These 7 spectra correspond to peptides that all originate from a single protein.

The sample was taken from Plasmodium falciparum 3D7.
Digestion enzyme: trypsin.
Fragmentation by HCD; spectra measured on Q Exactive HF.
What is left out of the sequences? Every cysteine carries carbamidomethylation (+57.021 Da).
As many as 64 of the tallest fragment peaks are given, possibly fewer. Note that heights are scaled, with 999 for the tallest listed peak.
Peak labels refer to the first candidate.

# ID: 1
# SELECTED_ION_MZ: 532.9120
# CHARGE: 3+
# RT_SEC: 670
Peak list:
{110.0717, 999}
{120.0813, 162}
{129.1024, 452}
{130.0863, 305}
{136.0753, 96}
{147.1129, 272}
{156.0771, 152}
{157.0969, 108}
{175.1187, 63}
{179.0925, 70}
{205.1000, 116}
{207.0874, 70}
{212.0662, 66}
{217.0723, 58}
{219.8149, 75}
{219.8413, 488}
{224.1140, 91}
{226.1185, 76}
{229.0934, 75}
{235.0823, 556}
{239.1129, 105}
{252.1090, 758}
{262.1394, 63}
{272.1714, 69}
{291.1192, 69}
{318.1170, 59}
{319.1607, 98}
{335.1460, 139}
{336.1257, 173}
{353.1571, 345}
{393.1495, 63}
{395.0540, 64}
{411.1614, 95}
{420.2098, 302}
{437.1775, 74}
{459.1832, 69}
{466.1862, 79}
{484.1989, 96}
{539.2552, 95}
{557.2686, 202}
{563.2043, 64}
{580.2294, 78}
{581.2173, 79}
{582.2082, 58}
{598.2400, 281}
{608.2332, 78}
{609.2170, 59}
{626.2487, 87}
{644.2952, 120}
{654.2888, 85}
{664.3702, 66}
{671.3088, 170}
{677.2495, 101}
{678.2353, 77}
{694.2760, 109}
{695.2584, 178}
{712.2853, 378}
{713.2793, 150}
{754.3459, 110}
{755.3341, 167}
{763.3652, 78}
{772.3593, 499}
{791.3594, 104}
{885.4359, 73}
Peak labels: 110.0717 (imm(H)); 129.1024 (y1-H2O+); 130.0863 (y1-NH3+); 147.1129 (y1+); 224.1140 (a2+); 229.0934 (int(NN)); 235.0823 (b2-NH3+); 239.1129 (int(HT)); 252.1090 (b2+); 262.1394 (y2+); 319.1607 (y3+); 335.1460 (b3-H2O+); 353.1571 (b3+); 411.1614 (int(HTGD)); 420.2098 (y4+); 466.1862 (b4-H2O+); 484.1989 (b4+); 539.2552 (y5-H2O+); 557.2686 (y5+); 580.2294 (b5-H2O+); 581.2173 (b5-NH3+); 598.2400 (b5+); 654.2888 (y6-NH3+); 671.3088 (y6+); 694.2760 (b6-H2O+); 695.2584 (b6-NH3+); 712.2853 (b6+); 754.3459 (y7-H2O+); 755.3341 (y7-NH3+); 772.3593 (y7+); 885.4359 (y8+)
Shortlist: {"NHTMNNITNHTGDK": 0.99}

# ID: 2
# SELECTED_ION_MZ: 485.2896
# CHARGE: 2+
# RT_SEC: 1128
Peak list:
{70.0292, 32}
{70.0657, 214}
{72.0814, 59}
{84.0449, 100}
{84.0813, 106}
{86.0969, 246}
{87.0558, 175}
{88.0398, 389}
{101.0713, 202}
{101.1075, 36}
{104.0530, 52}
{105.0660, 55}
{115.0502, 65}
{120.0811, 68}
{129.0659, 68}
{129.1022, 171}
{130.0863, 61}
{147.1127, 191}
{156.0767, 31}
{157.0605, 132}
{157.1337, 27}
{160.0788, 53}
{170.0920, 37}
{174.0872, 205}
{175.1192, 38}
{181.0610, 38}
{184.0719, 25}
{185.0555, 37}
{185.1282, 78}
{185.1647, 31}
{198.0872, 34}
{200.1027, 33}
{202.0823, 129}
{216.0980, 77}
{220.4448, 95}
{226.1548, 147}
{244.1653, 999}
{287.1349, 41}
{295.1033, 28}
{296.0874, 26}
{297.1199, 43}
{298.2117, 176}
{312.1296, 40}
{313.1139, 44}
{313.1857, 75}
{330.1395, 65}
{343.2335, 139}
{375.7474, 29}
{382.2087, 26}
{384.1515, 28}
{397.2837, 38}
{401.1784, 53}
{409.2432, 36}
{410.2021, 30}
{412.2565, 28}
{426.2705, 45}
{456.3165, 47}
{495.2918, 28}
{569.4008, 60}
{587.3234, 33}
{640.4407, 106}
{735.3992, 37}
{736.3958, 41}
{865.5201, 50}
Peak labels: 70.0657 (imm(P)); 72.0814 (imm(V)); 84.0449 (imm(Q-NH3)); 84.0813 (imm(K-NH3)); 86.0969 (imm(L/I)); 87.0558 (a1+); 101.0713 (imm(Q)); 101.1075 (imm(K)); 129.1022 (y1-H2O+); 130.0863 (y1-NH3+); 147.1127 (y1+); 157.1337 (int(AL-CO)); 174.0872 (a2+); 184.0719 (b2-H2O+); 185.0555 (b2-NH3+); 185.1282 (int(AL)); 198.0872 (int(SQ-H2O)); 200.1027 (int(QA)); 202.0823 (b2+); 216.0980 (int(SQ)); 226.1548 (y2-H2O+); 244.1653 (y2+); 287.1349 (int(SQA)); 298.2117 (int(ALL)); 312.1296 (b3-H2O+); 313.1139 (b3-NH3+); 313.1857 (int(QAL)); 330.1395 (b3+); 343.2335 (y3+); 384.1515 (b4-NH3+); 397.2837 (int(ALLV)); 401.1784 (b4+); 426.2705 (int(QALL)); 456.3165 (y4+); 569.4008 (y5+); 640.4407 (y6+)
Shortlist: {"NSQALLVPK": 0.99}

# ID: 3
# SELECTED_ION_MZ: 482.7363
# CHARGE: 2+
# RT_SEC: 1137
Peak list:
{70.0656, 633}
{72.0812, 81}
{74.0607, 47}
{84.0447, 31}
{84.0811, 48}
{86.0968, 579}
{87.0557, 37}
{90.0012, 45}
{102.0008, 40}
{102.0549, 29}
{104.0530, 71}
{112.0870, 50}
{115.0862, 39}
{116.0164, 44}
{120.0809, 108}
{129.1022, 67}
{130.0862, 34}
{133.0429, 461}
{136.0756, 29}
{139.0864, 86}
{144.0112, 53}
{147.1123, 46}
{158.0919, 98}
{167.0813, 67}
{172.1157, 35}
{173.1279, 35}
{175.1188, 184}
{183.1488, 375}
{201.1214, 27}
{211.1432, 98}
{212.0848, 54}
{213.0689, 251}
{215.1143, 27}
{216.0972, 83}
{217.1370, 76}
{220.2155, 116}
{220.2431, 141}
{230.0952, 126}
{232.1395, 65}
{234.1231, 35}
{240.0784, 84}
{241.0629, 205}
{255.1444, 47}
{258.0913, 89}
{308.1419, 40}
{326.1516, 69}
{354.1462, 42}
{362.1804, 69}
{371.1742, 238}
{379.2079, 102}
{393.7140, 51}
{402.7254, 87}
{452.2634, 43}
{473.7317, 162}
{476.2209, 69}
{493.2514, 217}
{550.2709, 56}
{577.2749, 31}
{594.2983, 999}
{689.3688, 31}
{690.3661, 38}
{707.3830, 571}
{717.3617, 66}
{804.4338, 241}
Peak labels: 70.0656 (imm(P)); 74.0607 (imm(T)); 86.0968 (imm(L/I)); 87.0557 (imm(N)); 112.0870 (imm(R-NH3)); 120.0809 (imm(F)); 133.0429 (a1+); 158.0919 (y1-NH3+); 175.1188 (y1+); 183.1488 (int(PI-CO)); 211.1432 (int(PI)); 215.1143 (y2-NH3+); 216.0972 (int(TN)); 230.0952 (a2+); 232.1395 (y2+); 240.0784 (b2-H2O+); 258.0913 (b2+); 362.1804 (y3-NH3+); 371.1742 (b3+); 379.2079 (y3+); 393.7140 (y7-H2O++); 402.7254 (y7++); 473.7317 (parent-H2O++); 476.2209 (y4-NH3+); 493.2514 (y4+); 577.2749 (y5-NH3+); 594.2983 (y5+); 689.3688 (y6-H2O+); 707.3830 (y6+); 804.4338 (y7+)
Shortlist: {"CPITNFGR": 0.99}

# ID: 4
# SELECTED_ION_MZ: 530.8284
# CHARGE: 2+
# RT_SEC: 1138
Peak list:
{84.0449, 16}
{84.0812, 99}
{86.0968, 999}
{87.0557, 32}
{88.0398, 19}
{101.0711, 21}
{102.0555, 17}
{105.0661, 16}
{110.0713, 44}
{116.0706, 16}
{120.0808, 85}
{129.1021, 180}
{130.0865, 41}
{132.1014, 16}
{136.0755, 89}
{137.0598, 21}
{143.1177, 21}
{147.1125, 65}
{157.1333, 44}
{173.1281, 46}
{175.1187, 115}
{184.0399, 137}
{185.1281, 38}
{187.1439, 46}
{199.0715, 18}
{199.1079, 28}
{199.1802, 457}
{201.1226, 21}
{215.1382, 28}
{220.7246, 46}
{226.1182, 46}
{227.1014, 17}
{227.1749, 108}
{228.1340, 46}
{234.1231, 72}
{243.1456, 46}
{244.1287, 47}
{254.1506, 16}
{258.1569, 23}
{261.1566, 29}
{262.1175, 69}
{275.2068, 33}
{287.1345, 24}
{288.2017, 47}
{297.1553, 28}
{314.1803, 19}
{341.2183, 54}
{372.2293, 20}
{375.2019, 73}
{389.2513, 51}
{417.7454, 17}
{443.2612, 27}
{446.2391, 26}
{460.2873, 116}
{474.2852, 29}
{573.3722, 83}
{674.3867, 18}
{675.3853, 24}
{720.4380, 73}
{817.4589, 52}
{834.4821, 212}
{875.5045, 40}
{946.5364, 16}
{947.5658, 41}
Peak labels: 84.0812 (imm(K-NH3)); 86.0968 (imm(L/I)); 87.0557 (imm(N)); 120.0808 (imm(F)); 129.1021 (y1-H2O+); 130.0865 (y1-NH3+); 147.1125 (y1+); 157.1333 (int(IA-CO)); 185.1281 (int(IA)); 199.1802 (a2+); 227.1749 (b2+); 228.1340 (int(IN)); 234.1231 (int(NF-CO)); 243.1456 (int(NK)); 262.1175 (int(NF)); 275.2068 (y2+); 314.1803 (int(ANK)); 341.2183 (b3+); 375.2019 (int(INF)); 389.2513 (y3+); 417.7454 (y7++); 443.2612 (y4-NH3+); 446.2391 (int(NFIA)); 460.2873 (y4+); 474.2852 (y8++); 573.3722 (y5+); 720.4380 (y6+); 817.4589 (y7-NH3+); 834.4821 (y7+); 947.5658 (y8+)
Shortlist: {"IINFIANKK": 0.99}

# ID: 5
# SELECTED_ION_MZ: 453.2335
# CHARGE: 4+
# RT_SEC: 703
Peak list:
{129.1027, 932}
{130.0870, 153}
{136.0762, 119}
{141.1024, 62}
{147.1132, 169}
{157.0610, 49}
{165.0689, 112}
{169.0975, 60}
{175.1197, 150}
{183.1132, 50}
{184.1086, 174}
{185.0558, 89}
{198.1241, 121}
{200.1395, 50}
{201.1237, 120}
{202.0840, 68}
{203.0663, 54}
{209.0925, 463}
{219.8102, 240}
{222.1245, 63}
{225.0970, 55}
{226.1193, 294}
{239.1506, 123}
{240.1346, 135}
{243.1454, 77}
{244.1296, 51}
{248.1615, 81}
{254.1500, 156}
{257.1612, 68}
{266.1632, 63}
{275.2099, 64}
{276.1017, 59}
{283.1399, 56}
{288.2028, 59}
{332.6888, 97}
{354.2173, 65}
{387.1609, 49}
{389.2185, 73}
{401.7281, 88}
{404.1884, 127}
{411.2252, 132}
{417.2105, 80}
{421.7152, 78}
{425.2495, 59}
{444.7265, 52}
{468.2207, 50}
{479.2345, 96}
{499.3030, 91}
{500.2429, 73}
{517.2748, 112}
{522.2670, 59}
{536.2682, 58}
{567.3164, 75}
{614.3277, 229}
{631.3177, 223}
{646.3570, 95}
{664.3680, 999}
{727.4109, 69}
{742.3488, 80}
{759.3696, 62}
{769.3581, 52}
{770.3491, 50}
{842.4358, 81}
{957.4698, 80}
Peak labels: 129.1027 (y1-H2O+); 130.0870 (y1-NH3+); 147.1132 (y1+); 169.0975 (b3-NH3++); 198.1241 (y3-NH3++); 239.1506 (b2-H2O+); 240.1346 (b2-NH3+); 243.1454 (y6+++); 257.1612 (b2+); 275.2099 (y2+); 283.1399 (int(PAN)); 354.2173 (b3+); 387.1609 (int(ANSN)); 421.7152 (y7++); 425.2495 (b4+); 468.2207 (int(DSHK)); 479.2345 (y8++); 499.3030 (y4+); 522.2670 (b5-NH3+); 614.3277 (y5+); 727.4109 (y6+); 842.4358 (y7+); 957.4698 (y8+)
Shortlist: {"KQPANSNLDDIDSHKK": 0.99}

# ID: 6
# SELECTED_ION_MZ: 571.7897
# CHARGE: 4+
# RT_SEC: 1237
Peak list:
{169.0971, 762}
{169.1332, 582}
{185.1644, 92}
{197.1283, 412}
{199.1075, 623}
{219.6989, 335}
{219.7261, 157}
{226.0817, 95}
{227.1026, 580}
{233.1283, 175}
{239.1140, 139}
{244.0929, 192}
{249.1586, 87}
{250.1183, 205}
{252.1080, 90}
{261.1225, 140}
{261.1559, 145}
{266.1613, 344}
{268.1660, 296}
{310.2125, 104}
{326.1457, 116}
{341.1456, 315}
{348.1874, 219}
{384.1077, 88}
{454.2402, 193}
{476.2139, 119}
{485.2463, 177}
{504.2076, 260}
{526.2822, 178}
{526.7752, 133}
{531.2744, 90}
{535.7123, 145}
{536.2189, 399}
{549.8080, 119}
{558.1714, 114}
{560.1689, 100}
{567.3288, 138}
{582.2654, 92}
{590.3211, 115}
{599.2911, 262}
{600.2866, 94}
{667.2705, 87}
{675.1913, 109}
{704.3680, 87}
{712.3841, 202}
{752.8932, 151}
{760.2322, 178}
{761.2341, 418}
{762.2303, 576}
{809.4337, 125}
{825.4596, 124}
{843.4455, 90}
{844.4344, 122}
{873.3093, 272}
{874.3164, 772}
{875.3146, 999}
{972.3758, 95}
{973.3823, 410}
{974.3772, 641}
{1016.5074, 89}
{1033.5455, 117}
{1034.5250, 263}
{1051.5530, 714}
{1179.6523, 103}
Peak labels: 233.1283 (a2+); 261.1225 (b2+); 261.1559 (y2+); 326.1457 (int(STH)); 341.1456 (int(PEN)); 348.1874 (y3+); 454.2402 (int(STHK)); 476.2139 (a4+); 485.2463 (y4+); 504.2076 (b4+); 526.2822 (y9++); 582.2654 (y5-NH3+); 590.3211 (y10++); 599.2911 (y5+); 667.2705 (b5+); 704.3680 (int(PELLNH)); 712.3841 (y6+); 752.8932 (y13++); 809.4337 (y14++); 825.4596 (y7+); 843.4455 (b14++); 1033.5455 (y9-H2O+); 1034.5250 (y9-NH3+); 1051.5530 (y9+); 1179.6523 (y10+)
Shortlist: {"YPENYLSTHKPELLNHSNK": 0.99}

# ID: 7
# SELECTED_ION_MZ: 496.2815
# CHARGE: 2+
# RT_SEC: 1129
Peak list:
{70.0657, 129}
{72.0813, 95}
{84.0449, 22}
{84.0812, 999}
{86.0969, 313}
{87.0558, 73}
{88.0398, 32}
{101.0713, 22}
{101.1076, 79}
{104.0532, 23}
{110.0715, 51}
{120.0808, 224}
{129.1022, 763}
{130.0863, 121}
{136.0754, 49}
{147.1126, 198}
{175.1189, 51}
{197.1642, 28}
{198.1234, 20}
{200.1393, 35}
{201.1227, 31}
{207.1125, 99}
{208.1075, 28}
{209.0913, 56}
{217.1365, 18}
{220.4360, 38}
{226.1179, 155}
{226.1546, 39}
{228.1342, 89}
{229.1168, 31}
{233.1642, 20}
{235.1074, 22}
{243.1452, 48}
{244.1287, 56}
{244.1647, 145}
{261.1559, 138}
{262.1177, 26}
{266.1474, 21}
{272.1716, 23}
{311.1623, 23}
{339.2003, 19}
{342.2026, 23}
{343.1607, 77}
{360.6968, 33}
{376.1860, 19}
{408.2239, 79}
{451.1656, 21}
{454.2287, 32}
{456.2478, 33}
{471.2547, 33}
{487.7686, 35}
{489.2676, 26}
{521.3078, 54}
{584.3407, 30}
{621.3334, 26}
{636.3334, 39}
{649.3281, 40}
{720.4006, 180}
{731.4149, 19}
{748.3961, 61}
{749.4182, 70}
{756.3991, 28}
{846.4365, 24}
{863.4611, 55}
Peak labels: 84.0812 (imm(K-NH3)); 86.0969 (imm(L/I)); 87.0558 (imm(N)); 88.0398 (imm(D)); 101.1076 (a1+); 120.0808 (imm(F)); 129.1022 (y1-H2O+); 130.0863 (y1-NH3+); 147.1126 (y1+); 226.1179 (b2-NH3+); 243.1452 (b2+); 244.1287 (y2-NH3+); 261.1559 (y2+); 339.2003 (b3-NH3+); 342.2026 (int(LDL)); 343.1607 (int(NLD)); 376.1860 (int(DLF)); 408.2239 (y3+); 454.2287 (b4-NH3+); 456.2478 (int(NLDL)); 471.2547 (b4+); 487.7686 (parent-NH3++); 489.2676 (int(LDLF)); 521.3078 (y4+); 584.3407 (b5+); 636.3334 (y5+); 731.4149 (b6+); 749.4182 (y6+); 846.4365 (y7-NH3+); 863.4611 (y7+)
Shortlist: {"KNLDLFNK": 0.99}

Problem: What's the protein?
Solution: Parasitophorous vacuolar protein 2 (PF3D7_1226900, Q8I5E9).

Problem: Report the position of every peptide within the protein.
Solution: IINFIANKK (44-52), NHTMNNITNHTGDK (134-147), NSQALLVPK (162-170), CPITNFGR (193-200), KQPANSNLDDIDSHKK (305-320), KNLDLFNK (387-394), YPENYLSTHKPELLNHSNK (409-427).

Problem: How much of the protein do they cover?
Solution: 17% of the sequence (83 out of 495 residues).